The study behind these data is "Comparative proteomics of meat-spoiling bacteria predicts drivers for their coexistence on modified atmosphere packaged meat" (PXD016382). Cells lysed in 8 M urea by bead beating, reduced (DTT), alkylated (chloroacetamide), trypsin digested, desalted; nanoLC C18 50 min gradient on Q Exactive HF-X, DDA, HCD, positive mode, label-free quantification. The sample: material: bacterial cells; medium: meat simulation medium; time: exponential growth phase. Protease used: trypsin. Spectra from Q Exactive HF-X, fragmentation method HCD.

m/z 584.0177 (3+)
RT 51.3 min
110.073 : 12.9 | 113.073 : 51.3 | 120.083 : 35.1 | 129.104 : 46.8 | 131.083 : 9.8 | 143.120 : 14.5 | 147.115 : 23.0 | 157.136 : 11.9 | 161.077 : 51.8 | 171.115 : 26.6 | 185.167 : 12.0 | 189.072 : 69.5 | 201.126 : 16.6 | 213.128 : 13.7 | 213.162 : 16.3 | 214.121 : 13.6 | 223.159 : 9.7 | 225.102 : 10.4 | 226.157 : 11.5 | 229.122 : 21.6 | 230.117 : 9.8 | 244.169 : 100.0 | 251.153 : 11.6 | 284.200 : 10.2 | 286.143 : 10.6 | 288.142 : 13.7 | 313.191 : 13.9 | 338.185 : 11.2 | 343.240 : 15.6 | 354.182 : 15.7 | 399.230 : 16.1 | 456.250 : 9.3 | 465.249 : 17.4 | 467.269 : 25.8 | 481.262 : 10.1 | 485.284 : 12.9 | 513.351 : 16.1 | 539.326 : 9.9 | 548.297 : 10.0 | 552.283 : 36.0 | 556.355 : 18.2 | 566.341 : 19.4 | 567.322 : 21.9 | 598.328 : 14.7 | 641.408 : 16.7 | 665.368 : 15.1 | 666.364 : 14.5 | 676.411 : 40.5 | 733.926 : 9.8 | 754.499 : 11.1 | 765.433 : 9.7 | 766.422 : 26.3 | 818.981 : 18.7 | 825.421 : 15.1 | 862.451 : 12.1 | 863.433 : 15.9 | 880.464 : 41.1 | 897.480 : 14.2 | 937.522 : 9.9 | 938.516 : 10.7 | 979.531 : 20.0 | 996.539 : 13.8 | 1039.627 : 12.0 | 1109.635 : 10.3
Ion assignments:
| m/z | ion |
|---|---|
| 129.104 | y1-18 |
| 143.120 | a2 |
| 147.115 | y1 |
| 171.115 | b2 |
| 226.157 | y2-18 |
| 244.169 | y2 |
| 284.200 | b3 |
| 286.143 | internal GLD |
| 313.191 | internal PSK |
| 343.240 | y3 |
| 399.230 | b4 |
| 513.351 | y5 |
| 598.328 | internal PSKGEV |
| 641.408 | y6 |
| 676.411 | y13^2+ |
| 733.926 | y14^2+ |
| 754.499 | y7 |
| 818.981 | y16^2+ |
| 897.480 | b9 |
| 979.531 | b10-17 |
| 1039.627 | y10 |
| 1109.635 | b11 |
Top hit: LGLDPSKGEVLQAVVPK
P(correct): 99%
PTMs: none
Elemental formula: C79H136N20O24
Monoisotopic mass: 1749.0036 Da
Error: +15.8 ppm
Cleavages seen: 12 of 16
From protein: Cupin domain-containing protein (MX635_01885, A0AAW8R666)
Taxon: Carnobacterium divergens
Precursor neutral mass: 1749.031 Da